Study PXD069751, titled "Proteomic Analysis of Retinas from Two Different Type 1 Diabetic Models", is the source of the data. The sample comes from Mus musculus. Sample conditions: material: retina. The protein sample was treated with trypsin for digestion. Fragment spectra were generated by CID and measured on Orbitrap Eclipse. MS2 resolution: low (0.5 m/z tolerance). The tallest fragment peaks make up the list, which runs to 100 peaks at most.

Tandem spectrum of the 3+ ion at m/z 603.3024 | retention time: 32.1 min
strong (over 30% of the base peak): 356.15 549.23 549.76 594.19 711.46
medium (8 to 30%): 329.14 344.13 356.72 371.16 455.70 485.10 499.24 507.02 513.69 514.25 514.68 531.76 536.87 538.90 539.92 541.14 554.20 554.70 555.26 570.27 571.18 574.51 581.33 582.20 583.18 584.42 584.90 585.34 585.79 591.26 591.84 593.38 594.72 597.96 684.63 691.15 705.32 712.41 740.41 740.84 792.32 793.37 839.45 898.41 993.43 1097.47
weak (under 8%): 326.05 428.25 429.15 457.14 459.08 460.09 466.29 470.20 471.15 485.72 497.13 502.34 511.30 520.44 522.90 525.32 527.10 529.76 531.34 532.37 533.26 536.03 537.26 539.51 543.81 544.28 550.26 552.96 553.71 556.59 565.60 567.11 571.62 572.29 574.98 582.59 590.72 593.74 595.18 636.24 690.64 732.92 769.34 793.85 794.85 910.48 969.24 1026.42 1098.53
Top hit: QGDQGIP(ox)GEAGAP(ox)GLVGPR, leaning, 65%
Identified fragments:
329.14	y3
428.25	y4
541.14	y5
711.46	y7
356.15	y7^2
839.45	y9
910.48	y10
455.70	y10^2
520.44	y11^2
429.15	b4
769.34	b8
898.41	b9
485.10	b10^2
1026.42	b11
513.69	b11^2
1097.47	b12
691.15	b15^2
740.41	b16^2
549.23	b12^2 or y12^2
581.33	y6-NH3 or b6-H2O
1098.53	b12 iso1